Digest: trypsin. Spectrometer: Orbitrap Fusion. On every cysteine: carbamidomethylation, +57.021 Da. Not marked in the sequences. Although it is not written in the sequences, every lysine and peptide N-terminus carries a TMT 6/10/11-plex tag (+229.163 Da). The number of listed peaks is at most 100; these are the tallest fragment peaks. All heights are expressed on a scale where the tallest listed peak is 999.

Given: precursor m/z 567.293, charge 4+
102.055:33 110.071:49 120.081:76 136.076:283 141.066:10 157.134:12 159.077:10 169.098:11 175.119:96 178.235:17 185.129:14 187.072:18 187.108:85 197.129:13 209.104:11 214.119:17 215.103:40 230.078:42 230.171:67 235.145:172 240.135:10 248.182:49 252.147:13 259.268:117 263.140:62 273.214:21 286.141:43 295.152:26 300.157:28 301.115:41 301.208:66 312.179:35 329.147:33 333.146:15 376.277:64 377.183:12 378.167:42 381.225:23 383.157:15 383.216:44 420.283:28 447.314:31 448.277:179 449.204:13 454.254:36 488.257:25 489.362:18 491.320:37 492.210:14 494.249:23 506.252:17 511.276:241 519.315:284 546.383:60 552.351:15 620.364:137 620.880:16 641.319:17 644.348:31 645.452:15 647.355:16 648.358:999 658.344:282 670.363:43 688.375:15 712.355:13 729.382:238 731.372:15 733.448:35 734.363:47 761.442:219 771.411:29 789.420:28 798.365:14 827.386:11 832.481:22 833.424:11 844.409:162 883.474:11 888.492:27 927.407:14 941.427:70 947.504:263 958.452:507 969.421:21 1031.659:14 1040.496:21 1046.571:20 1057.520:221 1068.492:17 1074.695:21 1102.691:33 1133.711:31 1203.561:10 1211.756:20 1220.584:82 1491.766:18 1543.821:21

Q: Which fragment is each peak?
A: [(102.055, "imm E"), (110.071, "imm H"), (120.081, "imm F"), (136.076, "imm Y"), (157.134, "int LA-CO"), (159.077, "int AD-CO"), (175.119, "y1"), (185.129, "int LA"), (187.072, "int AD"), (187.108, "int DV-CO"), (209.104, "int AH"), (214.119, "int VN"), (215.103, "int DV"), (230.078, "int ND"), (230.171, "intact tag"), (235.145, "int VY-CO"), (263.140, "int VY"), (273.214, "a1"), (286.141, "int ADV"), (295.152, "y2-NH3"), (300.157, "int LAD"), (301.115, "int NDA"), (301.208, "b1"), (312.179, "y2"), (329.147, "int VND"), (377.183, "int YVN"), (378.167, "int DVY"), (383.216, "y3"), (420.283, "a2"), (448.277, "b2"), (449.204, "int ADVY"), (454.254, "y4"), (491.320, "a3"), (492.210, "int YVND"), (494.249, "y5-NH3"), (511.276, "y5"), (519.315, "b3"), (620.364, "a4"), (641.319, "y6-NH3"), (648.358, "b4"), (658.344, "y6"), (712.355, "y7-NH3"), (729.382, "y7"), (733.448, "a5"), (761.442, "b5"), (827.386, "y8-NH3"), (832.481, "b6"), (844.409, "y8"), (941.427, "y9-NH3"), (947.504, "b7"), (958.452, "y9"), (1040.496, "y10-NH3"), (1046.571, "b8"), (1057.520, "y10"), (1203.561, "y11-NH3"), (1220.584, "y11")]

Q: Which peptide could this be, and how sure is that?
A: AFAELADVYVNDAFGAAHR, almost certain

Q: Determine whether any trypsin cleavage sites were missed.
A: No site was missed.

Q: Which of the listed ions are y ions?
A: y1, y2, y3, y4, y5, y6, y7, y8, y9, y10 and y11.